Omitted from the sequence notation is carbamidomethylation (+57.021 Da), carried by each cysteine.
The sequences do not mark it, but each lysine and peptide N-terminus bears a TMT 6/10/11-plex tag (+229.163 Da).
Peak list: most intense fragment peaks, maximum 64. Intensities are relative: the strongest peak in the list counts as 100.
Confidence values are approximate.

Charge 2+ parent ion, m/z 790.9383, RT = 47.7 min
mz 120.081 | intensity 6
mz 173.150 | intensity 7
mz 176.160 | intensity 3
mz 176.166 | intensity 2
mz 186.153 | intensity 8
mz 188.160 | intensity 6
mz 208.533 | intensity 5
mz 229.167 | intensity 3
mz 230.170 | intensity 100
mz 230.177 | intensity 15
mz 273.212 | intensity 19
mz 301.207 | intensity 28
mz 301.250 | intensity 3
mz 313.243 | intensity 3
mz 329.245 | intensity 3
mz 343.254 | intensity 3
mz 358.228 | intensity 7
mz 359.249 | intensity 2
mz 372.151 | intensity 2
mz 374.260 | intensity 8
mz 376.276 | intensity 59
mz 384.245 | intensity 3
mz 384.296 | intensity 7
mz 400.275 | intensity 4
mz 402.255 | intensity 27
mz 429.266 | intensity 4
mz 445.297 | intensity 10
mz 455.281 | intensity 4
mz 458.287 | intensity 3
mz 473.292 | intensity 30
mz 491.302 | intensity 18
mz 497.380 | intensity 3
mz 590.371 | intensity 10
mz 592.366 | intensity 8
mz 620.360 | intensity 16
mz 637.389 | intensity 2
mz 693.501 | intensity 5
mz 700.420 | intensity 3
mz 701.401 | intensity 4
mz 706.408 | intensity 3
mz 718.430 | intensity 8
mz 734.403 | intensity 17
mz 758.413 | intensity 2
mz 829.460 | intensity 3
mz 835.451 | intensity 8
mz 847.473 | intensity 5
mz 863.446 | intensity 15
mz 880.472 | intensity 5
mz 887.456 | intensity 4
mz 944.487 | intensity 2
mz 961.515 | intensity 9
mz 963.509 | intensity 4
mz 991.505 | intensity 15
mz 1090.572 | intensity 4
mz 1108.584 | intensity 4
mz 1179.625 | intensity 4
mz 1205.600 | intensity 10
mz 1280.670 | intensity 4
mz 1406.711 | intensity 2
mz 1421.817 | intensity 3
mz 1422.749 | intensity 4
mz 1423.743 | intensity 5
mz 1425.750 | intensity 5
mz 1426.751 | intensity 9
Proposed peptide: ATAFNEQVDK [99%]
Mods: only the fixed ones | Backbone bonds with an ion: 9 of 9 | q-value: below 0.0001 | From protein: Replication protein A 70 kDa DNA-binding subunit (RPA1, P27694) | Residues: 235-244 | Neutral mass: 1579.862 Da | Order taken from the database: none
What each peak is:
120.081 immonium F
230.170 intact tag
273.212 a1
301.207 b1
359.249 y1-NH3
372.151 internal NEQ
374.260 a2
376.276 y1
384.245 b2-H2O
402.255 b2
445.297 a3
455.281 b3-H2O
473.292 b3
491.302 y2
590.371 y3
592.366 a4
620.360 b4
700.420 y4-H2O
701.401 y4-NH3
706.408 a5
718.430 y4
734.403 b5
829.460 y5-H2O
835.451 a6
847.473 y5
863.446 b6
944.487 y6-NH3
961.515 y6
963.509 a7
991.505 b7
1090.572 b8
1108.584 y7
1179.625 y8
1205.600 b9
1280.670 y9

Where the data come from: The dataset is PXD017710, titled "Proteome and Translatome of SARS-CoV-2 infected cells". The sample was taken from Homo sapiens. Conditions of this sample: run type: fraction series; material: cells; fraction: 3. Proteins were cut into peptides with trypsin. Setup: Q Exactive HF, HCD.